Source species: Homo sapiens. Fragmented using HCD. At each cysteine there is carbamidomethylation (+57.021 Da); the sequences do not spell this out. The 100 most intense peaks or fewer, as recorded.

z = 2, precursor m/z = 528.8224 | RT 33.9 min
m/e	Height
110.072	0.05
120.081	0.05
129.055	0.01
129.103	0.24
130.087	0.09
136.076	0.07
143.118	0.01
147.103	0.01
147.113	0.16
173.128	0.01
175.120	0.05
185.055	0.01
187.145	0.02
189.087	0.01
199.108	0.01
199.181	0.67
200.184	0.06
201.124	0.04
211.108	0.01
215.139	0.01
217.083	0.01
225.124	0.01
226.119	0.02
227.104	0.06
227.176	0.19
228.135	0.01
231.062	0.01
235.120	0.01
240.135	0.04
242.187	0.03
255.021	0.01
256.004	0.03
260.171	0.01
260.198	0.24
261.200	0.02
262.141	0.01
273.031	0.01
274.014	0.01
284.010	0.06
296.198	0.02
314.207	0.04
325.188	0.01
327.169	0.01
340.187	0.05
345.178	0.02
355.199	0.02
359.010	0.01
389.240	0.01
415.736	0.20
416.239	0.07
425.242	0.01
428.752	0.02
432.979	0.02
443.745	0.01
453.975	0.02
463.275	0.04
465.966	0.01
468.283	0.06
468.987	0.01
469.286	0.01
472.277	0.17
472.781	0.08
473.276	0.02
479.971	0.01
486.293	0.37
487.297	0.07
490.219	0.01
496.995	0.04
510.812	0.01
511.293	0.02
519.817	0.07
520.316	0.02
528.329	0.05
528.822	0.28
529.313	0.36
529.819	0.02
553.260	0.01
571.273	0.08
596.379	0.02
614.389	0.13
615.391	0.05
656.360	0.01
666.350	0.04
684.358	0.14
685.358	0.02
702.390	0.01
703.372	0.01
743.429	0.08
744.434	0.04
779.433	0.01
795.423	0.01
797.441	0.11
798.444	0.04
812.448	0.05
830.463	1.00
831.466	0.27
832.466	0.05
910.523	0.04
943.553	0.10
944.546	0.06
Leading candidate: LLSEKPEIK [very strong]
Mods: none
Calculated mass: 1055.6227 Da
Mass error: +7.2 ppm
Explained intensity: 77%
Cleavages seen: 8 of 8
Source protein: Nuclear factor 1 B-type (NFIB, O00712)
Protein positions: 61-69
Species: Homo sapiens
Neutral mass: 1055.630 Da
Residues the ladder does not order: none
Fragment matches: 129.10 y1-H2O+, 130.09 y1-NH3+, 147.11 y1+, 173.13 LS-CO internal, 189.09 SE-CO internal, 199.11 PE-CO internal, 199.18 a2+, 200.18 a2+ 13C, 201.12 LS internal, 217.08 SE internal, 227.10 PE internal, 227.18 b2+, 242.19 y2-H2O+, 260.20 y2+, 261.20 y2+ 13C, 296.20 b3-H2O+, 314.21 b3+, 327.17 SEK-H2O internal, 340.19 PEI internal, 345.18 SEK internal, 355.20 EKP internal, 389.24 y3+, 415.74 y7++, 416.24 y7++ 13C, 425.24 b4-H2O+, 463.28 y8-H2O++, 468.28 y4-H2O+, 469.29 y4-H2O+ 13C, 472.28 y8++, 472.78 y8++ 13C, 486.29 y4+, 487.30 y4+ 13C, 519.82 p-H2O++, 520.32 p-H2O++ 13C, 528.82 p++, 596.38 y5-H2O+, 614.39 y5+, 615.39 y5+ 13C, 743.43 y6+, 744.43 y6+ 13C, 779.43 b7-H2O+, 797.44 b7+, 798.44 b7+ 13C, 812.45 y7-H2O+, 830.46 y7+, 831.47 y7+ 13C, 832.47 y7+ 13C2, 910.52 b8+, 943.55 y8+